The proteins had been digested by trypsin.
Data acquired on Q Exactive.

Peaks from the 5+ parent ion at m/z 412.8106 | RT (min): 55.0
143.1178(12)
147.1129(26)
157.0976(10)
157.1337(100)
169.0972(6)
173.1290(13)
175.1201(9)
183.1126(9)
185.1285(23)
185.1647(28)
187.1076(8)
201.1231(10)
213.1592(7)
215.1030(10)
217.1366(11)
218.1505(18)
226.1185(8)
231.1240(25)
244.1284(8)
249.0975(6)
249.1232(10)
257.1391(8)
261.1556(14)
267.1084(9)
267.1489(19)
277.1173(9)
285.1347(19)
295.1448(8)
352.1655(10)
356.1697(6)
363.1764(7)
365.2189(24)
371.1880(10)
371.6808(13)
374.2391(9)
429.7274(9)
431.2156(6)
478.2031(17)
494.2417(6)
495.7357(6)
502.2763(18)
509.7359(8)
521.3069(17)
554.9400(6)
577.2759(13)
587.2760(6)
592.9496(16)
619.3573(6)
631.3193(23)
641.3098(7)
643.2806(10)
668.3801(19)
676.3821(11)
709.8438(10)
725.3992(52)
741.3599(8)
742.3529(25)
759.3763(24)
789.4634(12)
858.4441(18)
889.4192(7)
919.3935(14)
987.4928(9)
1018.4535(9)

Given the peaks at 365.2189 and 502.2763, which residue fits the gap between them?
The gap equals 137.0574 and corresponds to histidine (H), which has a residue mass of 137.0589.

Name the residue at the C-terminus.
Lysine, symbol K.

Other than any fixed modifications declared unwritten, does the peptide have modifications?
None.

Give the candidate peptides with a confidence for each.
AIVDDKHFFEVQEHFAK
Confidence in the match: high
Runners-up: nothing close

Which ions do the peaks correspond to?
y1 147.1129; y2 218.1505; y3 365.2189; y3^2 183.1126; y4 502.2763; y5 631.3193; y6 759.3763; y7 858.4441; y7^2 429.7274; y8 987.4928; y8^2 494.2417; y10^2 641.3098; y11^2 709.8438; y14^3 592.9496; y14^5 356.1697; b2 185.1285; y2-NH3 201.1231; y6-H2O 741.3599; y6-NH3 742.3529; y6-H2O^2 371.1880; y6-NH3^2 371.6808; a2 157.1337; int IV-CO 185.1647; int VD-CO 187.1076; int IV 213.1592; int VD 215.1030; int DK 244.1284; int EH-H2O 249.0975; int FE-CO 249.1232; int HF-CO 257.1391; int EH 267.1084; int FF-CO 267.1489; int FE 277.1173; int HF 285.1347; int FF 295.1448
Apparently also in the isolation window: VGFFLNK (2+, m/z 412.74): b2 157.0976; y2 261.1556; y3 374.2391; y4 521.3069; y5 668.3801; y6 725.3992